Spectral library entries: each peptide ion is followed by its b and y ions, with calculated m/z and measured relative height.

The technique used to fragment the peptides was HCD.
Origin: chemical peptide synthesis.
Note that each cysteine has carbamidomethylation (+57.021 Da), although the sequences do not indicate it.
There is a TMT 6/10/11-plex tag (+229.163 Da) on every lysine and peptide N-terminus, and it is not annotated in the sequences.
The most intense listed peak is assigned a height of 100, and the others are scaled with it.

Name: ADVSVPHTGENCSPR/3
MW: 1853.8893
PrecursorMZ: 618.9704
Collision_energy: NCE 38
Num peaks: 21
175.119 5 y1
272.172 8 y2
301.207 4 b1
359.204 5 y3
416.234 28 b2
468.261 11 b7(2+)
515.303 25 b3
518.785 5 b8(2+)
529.228 17 y9(2+)
577.754 16 y10(2+)
602.335 100 b4
611.817 2 b10(2+)
633.277 12 y5
668.838 2 b11(2+)
701.403 67 b5
762.320 4 y6
798.456 1 b6
819.341 30 y7
920.389 44 y8
1057.448 12 y9
1154.501 10 y10

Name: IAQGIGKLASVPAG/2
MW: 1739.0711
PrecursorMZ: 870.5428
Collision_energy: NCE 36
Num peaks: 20
244.129 31 y3
343.198 2 y4
343.254 24 b1
414.291 13 b2
542.350 12 b3
563.871 16 b7(2+)
599.371 8 b4
620.413 19 b8(2+)
655.932 37 b9(2+)
699.448 100 b10(2+)
712.456 8 b5
748.982 44 b11(2+)
769.477 4 b6
833.027 7 b13(2+)
971.609 3 y8
1028.630 4 y9
1126.735 5 b7
1239.819 3 b8
1310.856 3 b9
1397.888 7 b10

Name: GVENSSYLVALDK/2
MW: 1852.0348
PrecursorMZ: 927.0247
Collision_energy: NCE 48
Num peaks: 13
287.192 100 b1
376.276 66 y1
386.260 48 b2
491.303 10 y2
515.303 39 b3
604.387 6 y3
629.346 27 b4
675.424 7 y4
716.378 19 b5
803.410 26 b6
966.473 15 b7
1079.557 6 b8
1178.625 1 b9

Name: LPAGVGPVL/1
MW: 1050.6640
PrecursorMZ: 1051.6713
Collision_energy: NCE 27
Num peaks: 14
328.223 4 y3
343.254 40 b1
385.245 9 y4
440.307 3 b2
484.313 2 y5
511.344 19 b3
541.334 5 y6
568.366 16 b4
612.372 1 y7
667.434 65 b5
709.424 100 y8
724.456 30 b6
821.508 1 b7
920.577 25 b8

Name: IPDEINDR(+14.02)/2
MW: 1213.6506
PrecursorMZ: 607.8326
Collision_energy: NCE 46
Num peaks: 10
189.135 100 y1
304.162 7 y2
343.254 46 b1
418.204 4 y3
531.289 11 y4
555.334 24 b3
660.331 22 y5
684.377 13 b4
775.358 4 y6
872.411 12 y7

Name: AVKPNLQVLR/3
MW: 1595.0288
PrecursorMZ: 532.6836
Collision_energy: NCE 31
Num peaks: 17
175.119 45 y1
288.203 3 y2
301.207 8 b1
379.270 37 b3(2+)
387.271 3 y3
400.276 8 b2
484.818 25 b5(2+)
515.330 4 y4
541.360 31 b6(2+)
598.887 14 y8(2+)
605.390 100 b7(2+)
628.414 5 y5
648.422 24 y9(2+)
654.924 88 b8(2+)
711.466 59 b9(2+)
757.534 2 b3
839.510 31 y7

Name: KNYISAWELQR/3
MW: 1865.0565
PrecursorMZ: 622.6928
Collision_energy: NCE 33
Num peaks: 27
175.119 61 y1
294.218 20 b1(2+)
303.178 7 y2
351.239 28 b2(2+)
416.262 42 y3
432.771 94 b3(2+)
489.313 69 b4(2+)
532.829 49 b5(2+)
545.304 13 y4
568.347 78 b6(2+)
587.428 5 b1
661.387 41 b7(2+)
701.471 3 b2
725.908 100 b8(2+)
731.383 21 y5
782.450 17 b9(2+)
802.421 19 y6
846.480 17 b10(2+)
864.534 3 b3
889.453 67 y7
977.618 3 b4
1002.537 19 y8
1064.651 2 b5
1135.688 5 b6
1165.600 7 y9
1279.643 5 y10
1321.767 2 b7

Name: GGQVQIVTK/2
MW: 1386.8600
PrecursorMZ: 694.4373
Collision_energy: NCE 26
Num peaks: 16
287.192 19 b1
344.213 18 b2
376.276 72 y1
472.272 64 b3
477.323 94 y2
571.340 74 b4
576.392 100 y3
689.476 62 y4
699.399 84 b5
812.483 88 b6
817.534 87 y5
911.551 93 b7
916.603 43 y6
1012.599 43 b8
1044.661 15 y7
1101.683 12 y8

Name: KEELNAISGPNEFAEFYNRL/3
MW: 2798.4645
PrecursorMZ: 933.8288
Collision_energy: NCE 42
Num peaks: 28
288.203 3 y2
294.218 3 b1(2+)
358.739 15 b2(2+)
402.246 4 y3
423.260 44 b3(2+)
479.802 22 b4(2+)
536.824 100 b5(2+)
565.309 4 y4
572.342 32 b6(2+)
587.428 7 b1
628.884 5 b7(2+)
672.400 2 b8(2+)
700.911 2 b9(2+)
712.378 10 y5
716.471 5 b2
841.420 4 y6
845.513 8 b3
912.457 6 y7
958.597 4 b4
1059.526 6 y8
1072.640 12 b5
1143.677 5 b6
1188.568 3 y9
1256.761 1 b7
1302.611 2 y10
1399.664 1 y11
1456.686 2 y12
1543.718 3 y13

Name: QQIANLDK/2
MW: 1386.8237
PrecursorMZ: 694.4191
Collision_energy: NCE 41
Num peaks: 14
358.229 62 b1
376.276 100 y1
486.287 94 b2
491.303 21 y2
599.371 42 b3
604.387 15 y3
670.409 23 b4
718.430 23 y4
784.451 29 b5
789.467 42 y5
897.536 11 b6
902.551 14 y6
1012.562 27 b7
1030.609 15 y7

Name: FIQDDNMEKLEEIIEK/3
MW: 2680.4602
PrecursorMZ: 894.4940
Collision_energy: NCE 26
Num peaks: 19
376.276 100 y1
490.323 33 b2
505.318 33 y2
618.402 67 y3
730.460 67 y8(2+)
733.408 33 b4
790.413 67 b9(2+)
846.955 33 b10(2+)
860.529 67 y5
911.477 67 b11(2+)
917.523 100 y11(2+)
975.037 100 y12(2+)
975.998 100 b12(2+)
989.572 33 y6
1032.550 100 y13(2+)
1089.082 67 b14(2+)
1096.580 33 y14(2+)
1153.122 33 y15(2+)
1153.603 100 b15(2+)